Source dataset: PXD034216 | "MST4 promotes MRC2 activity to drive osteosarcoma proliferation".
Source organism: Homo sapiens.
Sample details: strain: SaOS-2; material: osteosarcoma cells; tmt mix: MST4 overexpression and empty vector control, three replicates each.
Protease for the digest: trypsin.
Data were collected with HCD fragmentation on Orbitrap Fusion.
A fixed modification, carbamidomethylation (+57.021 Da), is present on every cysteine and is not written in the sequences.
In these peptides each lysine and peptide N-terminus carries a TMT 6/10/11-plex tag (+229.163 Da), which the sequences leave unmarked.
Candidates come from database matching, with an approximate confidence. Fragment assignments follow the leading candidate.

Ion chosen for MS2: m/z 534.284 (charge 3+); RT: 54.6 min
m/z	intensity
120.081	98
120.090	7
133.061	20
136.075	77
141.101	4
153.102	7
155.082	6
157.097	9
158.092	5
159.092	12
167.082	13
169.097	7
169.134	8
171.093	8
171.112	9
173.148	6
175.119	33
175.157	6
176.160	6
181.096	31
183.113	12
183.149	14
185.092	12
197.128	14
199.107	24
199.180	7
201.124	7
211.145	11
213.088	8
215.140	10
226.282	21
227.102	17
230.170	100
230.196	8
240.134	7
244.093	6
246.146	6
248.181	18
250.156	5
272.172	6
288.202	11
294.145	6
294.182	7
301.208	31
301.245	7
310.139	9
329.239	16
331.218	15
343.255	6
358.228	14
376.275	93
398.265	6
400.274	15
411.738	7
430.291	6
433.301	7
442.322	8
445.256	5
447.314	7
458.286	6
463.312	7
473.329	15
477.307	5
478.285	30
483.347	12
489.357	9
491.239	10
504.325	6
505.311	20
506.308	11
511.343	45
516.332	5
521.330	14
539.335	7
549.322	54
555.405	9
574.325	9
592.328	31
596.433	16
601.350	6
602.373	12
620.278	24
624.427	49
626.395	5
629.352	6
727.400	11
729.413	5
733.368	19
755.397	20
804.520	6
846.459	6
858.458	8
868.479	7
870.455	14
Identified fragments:
  175.119 y1
  491.239 y4
  620.278 y5
  733.368 y6
  846.459 y7
  358.228 b1
  592.328 b3
  755.397 b4
  868.479 b5
  158.092 y1-NH3
  574.325 b3-H2O
  477.307 a2
  727.400 a4
  120.081 Imm-F
  136.075 Imm-Y
  230.170 cleaved tag
Sequence: QFSYLIENMAR
ID confidence: very high, 98%
PTMs: only the fixed ones; Elemental formula: C69[13C]4H114N17[15N]O20S; Calculated mass: 1599.8282 Da; Cleavages seen: 7 of 10; Measured neutral mass: 1599.830 Da